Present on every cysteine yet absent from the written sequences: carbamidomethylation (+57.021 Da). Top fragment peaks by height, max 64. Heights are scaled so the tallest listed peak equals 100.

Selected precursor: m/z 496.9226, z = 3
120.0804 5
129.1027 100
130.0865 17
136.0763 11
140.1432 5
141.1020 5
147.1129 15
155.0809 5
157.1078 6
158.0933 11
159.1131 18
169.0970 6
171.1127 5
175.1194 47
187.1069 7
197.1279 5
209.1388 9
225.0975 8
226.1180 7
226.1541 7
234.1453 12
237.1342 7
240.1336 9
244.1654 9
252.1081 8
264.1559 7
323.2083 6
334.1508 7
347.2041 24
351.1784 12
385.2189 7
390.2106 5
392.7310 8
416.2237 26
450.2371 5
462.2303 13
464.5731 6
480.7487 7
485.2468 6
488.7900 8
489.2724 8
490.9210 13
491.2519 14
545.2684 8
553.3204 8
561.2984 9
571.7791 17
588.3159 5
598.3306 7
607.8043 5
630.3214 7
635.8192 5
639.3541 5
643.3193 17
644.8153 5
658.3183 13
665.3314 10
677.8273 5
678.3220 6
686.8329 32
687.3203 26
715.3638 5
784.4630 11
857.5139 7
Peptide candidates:
1) VSGREENRVDATR, probability 99%
PTMs: none; Formula: C58H101N23O23; Theoretical neutral mass: 1487.7441 Da; Precursor error: +1.3 ppm; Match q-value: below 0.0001; Source protein: Tyrosine-protein phosphatase non-receptor type 14 (PTPN14, Q15678); Location: 878-890; Precursor neutral mass: 1487.746 Da; Residues the ladder does not order: V1-S2, G3-R4, N7-R8, A11-T12
Identified fragments:
* 157.1078 = y1-H2O+
* 158.0933 = y1-NH3+
* 159.1131 = a2+
* 169.0970 = b2-H2O+
* 175.1194 = y1+
* 187.1069 = b2+
* 226.1180 = b3-H2O+
* 347.2041 = y3+
* 416.2237 = y7++
* 462.2303 = y4+
* 480.7487 = y8++
* 485.2468 = internal NRVD
* 490.9210 = p-H2O+++
* 491.2519 = p-NH3+++
* 545.2684 = y9++
* 561.2984 = y5+
* 571.7791 = b10++
* 630.3214 = a6+
* 643.3193 = y11-NH3++
* 658.3183 = b6+
* 686.8329 = y12-NH3++

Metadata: The sample comes from Homo sapiens. Enzyme used for proteolysis: trypsin. Setup: Q Exactive Plus, HCD.